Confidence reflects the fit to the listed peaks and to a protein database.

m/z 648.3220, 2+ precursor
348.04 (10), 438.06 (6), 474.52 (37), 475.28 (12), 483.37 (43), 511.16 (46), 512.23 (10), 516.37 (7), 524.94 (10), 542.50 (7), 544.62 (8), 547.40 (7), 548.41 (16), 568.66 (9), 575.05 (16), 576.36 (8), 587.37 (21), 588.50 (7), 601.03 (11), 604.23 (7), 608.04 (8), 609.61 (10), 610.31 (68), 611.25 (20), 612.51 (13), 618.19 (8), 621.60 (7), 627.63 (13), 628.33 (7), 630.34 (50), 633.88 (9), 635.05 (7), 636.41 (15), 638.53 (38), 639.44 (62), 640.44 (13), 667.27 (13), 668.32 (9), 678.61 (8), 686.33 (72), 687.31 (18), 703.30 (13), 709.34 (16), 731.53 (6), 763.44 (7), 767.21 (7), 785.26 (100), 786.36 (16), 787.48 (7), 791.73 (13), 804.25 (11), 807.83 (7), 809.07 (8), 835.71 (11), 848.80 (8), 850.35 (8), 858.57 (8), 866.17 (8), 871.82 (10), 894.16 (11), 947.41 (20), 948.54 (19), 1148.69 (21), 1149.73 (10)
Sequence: LDDATAVVSYIE [0.90]
Modifications: none; Matched intensity: 45%; Cleavages seen: 5 of 11; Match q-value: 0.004; Source protein: Protein phosphatase (KP509_13G062800, A0A8T2TIF5); Protein positions: 453-464; Species: Ceratopteris richardii; Observed mass: 1294.629 Da; Residues whose order the peaks leave open: L1-T5, S9-I11
Fragment assignments:
348.04 10 none
438.06 6 none
474.52 37 none
475.28 12 none
483.37 43 none
511.16 46 y4
512.23 10 y4 M+1
516.37 7 b5
524.94 10 none
542.50 7 none
544.62 8 none
547.40 7 none
548.41 16 none
568.66 9 none
575.05 16 none
576.36 8 none
587.37 21 b6
588.50 7 b6 M+1
601.03 11 none
604.23 7 none
608.04 8 none
609.61 10 none
610.31 68 y5
611.25 20 y5 M+1
612.51 13 none
618.19 8 none
621.60 7 none
627.63 13 none
628.33 7 none
630.34 50 none
633.88 9 none
635.05 7 none
636.41 15 none
638.53 38 none
639.44 62 p-H2O^2
640.44 13 none
667.27 13 none
668.32 9 none
678.61 8 none
686.33 72 b7
687.31 18 b7 M+1
703.30 13 none
709.34 16 y6
731.53 6 none
763.44 7 none
767.21 7 b8-H2O
785.26 100 b8
786.36 16 b8 M+1
787.48 7 none
791.73 13 none
804.25 11 none
807.83 7 none
809.07 8 none
835.71 11 none
848.80 8 none
850.35 8 none
858.57 8 none
866.17 8 none
871.82 10 none
894.16 11 none
947.41 20 none
948.54 19 none
1148.69 21 b11
1149.73 10 b11 M+1

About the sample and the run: The biological material was derived from Ceratopteris richardii. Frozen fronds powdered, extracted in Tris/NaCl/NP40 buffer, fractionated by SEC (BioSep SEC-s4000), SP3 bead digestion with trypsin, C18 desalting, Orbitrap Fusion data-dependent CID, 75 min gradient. enzyme=trypsin. The measurements were made on Orbitrap Fusion. Expect fragment mass errors of up to 0.5 m/z.